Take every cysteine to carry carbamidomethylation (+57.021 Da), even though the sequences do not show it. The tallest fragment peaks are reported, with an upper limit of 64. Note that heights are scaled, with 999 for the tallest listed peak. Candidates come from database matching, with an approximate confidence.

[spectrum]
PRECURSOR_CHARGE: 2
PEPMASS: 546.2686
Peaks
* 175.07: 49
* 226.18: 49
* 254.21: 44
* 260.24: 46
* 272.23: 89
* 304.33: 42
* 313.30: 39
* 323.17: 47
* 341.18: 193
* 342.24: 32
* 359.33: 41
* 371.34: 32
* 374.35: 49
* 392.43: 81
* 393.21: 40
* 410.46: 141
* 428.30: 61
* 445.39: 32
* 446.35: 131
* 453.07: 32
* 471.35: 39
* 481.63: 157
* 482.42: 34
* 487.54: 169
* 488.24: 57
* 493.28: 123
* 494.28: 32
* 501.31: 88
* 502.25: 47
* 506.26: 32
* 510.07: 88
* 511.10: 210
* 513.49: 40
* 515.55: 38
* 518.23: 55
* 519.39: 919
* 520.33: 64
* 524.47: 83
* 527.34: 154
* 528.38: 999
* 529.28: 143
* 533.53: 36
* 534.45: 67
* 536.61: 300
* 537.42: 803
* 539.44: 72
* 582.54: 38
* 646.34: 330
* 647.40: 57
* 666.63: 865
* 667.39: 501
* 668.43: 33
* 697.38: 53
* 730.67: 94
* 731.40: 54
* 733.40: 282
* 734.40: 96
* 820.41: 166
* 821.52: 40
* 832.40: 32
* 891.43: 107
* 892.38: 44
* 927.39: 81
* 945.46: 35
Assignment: EAASSTGNNLK
P(correct): 0.99
Calculated monoisotopic mass: 1090.5255 Da
Matched intensity: 31%
Bond coverage: 7 of 10
Neutral mass: 1090.523 Da
Residues whose order the peaks leave open: E1-A2, T6-G7, L10-K11
Fragment assignments: b3-H2O 254.21, y2 260.24, b3 272.23, b4-H2O 341.18, y3 374.35, y9++ or b5 446.35, y4-NH3 471.35, y4 488.24, y5-H2O 527.34, precursor-H2O++ 537.42, y6 646.34, y6 M+1 647.40, y7 733.40, y7 M+1 734.40, y8 820.41, y8 M+1 821.52, b9 832.40, y9 891.43, y9 M+1 892.38, b10-H2O 927.39

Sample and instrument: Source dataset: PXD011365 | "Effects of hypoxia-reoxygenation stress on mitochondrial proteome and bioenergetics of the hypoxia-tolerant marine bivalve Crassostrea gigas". Organism(s): Magallana gigas. Experimental condition: material: gill mitochondria; extract: phosphoprotein-enriched mitochondrial proteins. Proteins were cut into peptides with trypsin. Fragments were measured at unit resolution, so match them within 0.5 m/z.